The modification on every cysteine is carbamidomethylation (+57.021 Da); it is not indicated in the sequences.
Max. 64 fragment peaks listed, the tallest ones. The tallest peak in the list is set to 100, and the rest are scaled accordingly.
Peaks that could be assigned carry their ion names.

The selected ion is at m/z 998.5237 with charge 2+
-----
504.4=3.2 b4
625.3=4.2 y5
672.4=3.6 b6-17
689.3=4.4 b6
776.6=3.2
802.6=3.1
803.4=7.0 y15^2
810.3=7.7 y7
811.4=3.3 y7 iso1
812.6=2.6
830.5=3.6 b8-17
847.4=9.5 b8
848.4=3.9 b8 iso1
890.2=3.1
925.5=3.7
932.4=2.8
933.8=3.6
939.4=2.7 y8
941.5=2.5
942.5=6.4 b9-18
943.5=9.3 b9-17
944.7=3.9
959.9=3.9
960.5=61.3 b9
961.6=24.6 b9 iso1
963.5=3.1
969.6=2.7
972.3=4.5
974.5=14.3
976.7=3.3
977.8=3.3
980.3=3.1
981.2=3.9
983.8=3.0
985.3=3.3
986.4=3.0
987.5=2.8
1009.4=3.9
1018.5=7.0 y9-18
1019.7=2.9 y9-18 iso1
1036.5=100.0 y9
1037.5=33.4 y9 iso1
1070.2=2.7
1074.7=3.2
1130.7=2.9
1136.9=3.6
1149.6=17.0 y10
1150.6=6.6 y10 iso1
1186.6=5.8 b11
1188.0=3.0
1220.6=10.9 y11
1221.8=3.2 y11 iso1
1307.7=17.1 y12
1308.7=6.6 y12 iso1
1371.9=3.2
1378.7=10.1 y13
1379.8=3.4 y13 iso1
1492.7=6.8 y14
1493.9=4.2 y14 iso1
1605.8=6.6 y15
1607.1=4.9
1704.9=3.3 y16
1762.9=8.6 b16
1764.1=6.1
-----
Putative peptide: YKVLNASAIPEGQYIDSK, 99%
Elemental formula: C90H142N22O29
Matched intensity: 78%
Species: Mus musculus

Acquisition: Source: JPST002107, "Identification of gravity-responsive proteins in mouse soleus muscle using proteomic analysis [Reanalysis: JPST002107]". organism=Mus musculus. Experimental condition: strain: C57BL/6J; material: soleus muscle; treatment: hindlimb unloading. Cleavage enzyme: trypsin. Tandem mass spectra were obtained on LTQ Orbitrap Elite. Fragment m/z values are accurate only to about 0.5.